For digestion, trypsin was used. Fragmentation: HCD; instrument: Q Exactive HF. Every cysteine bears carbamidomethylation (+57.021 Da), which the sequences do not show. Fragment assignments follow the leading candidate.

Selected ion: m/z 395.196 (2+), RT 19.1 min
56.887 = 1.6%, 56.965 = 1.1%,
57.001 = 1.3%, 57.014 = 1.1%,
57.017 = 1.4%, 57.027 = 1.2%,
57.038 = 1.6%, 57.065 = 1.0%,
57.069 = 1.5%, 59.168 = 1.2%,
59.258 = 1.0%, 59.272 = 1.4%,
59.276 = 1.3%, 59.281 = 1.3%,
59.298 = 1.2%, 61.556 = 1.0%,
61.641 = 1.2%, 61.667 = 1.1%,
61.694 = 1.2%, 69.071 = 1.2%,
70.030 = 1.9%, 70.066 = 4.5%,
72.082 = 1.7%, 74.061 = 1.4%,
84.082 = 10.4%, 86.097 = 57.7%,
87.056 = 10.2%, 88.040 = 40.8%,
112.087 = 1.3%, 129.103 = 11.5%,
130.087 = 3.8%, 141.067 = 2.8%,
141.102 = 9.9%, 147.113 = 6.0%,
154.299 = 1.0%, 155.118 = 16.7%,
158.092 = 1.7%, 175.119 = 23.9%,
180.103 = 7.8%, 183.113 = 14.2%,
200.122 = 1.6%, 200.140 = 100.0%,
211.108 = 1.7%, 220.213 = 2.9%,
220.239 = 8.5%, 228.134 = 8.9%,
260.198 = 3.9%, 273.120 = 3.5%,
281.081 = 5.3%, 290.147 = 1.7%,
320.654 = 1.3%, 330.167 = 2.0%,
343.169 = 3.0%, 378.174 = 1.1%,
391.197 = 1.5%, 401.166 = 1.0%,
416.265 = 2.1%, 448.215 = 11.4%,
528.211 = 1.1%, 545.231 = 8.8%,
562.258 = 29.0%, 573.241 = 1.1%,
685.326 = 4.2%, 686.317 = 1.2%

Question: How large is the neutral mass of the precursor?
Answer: Result 788.377 Da; calc: (m/z − 1.00728) × 2.

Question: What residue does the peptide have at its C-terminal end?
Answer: Arginine, R.

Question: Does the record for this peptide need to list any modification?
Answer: No reportable modification.

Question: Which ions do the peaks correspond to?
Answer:
- 200.140: a2
- 86.097: imm(L/I)
- 88.040: imm(D)
- 562.258: y5
- 175.119: y1
- 448.215: y4
- 87.056: a1
- 228.134: b2
- 545.231: y5-NH3
- 273.120: y2-NH3
- 158.092: y1-NH3
- 290.147: y2
- 211.108: b2-NH3
- 391.197: y3
- 74.061: imm(T)
- 112.087: imm(R-NH3)

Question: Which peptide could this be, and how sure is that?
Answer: NINGTDR, 0.98

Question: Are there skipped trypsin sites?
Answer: None were missed.

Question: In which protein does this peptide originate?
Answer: Bent, isoform F (bt, D1YSG0), residues 5353 to 5359.